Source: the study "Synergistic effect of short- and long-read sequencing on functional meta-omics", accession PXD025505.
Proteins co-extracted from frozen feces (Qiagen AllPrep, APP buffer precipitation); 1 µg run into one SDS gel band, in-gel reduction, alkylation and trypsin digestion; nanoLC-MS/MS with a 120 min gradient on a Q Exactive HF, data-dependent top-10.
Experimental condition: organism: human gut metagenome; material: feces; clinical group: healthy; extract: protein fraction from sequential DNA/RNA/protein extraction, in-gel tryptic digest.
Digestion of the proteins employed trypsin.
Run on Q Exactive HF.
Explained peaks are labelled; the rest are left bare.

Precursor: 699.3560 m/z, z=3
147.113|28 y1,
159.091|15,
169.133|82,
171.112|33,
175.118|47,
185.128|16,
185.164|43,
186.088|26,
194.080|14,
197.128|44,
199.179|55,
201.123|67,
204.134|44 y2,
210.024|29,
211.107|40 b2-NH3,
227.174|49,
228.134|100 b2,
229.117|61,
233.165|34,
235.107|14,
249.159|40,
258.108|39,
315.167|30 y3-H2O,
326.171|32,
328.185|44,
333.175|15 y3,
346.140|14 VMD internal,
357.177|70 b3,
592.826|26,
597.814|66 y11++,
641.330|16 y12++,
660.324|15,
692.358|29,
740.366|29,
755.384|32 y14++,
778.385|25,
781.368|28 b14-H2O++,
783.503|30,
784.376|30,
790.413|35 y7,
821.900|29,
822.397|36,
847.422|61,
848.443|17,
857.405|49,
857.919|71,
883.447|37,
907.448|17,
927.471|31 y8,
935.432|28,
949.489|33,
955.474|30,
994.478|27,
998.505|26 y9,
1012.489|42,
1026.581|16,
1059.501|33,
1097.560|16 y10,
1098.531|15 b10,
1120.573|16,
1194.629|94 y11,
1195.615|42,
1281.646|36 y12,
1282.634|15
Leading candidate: VQEVMDLSPVAHLC(cam)AIEGK - 99%
Formula: C90H150N24O29S2
Calculated monoisotopic mass: 2095.0442 Da
Share of listed intensity explained: 32%
Backbone bonds with an ion: 12 of 18
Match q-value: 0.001
Observed mass: 2095.046 Da
Specificity: one end was not made by the enzyme